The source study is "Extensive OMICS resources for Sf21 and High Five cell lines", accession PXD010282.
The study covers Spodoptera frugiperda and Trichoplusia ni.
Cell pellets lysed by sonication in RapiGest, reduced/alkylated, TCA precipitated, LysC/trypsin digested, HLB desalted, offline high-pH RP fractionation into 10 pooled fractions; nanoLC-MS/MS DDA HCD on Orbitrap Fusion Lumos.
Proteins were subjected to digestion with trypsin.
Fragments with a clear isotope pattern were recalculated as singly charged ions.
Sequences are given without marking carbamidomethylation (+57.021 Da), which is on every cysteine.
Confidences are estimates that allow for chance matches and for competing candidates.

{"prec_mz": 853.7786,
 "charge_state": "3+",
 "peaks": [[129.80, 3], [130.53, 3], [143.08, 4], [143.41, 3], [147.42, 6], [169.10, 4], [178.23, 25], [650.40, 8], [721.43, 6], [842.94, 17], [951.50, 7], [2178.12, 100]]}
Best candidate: AAAPAPPTPTPPPADKQDDAPAPLPR
Assignment confidence: uncertain
Could also be: none found
Measured neutral mass: 2558.314 Da
Fragment matches: 2178.12 y21, 842.94 y16^2, 650.40 y6, 951.50 y9, 721.43 y7, 143.08 b2, 169.10 internal-AP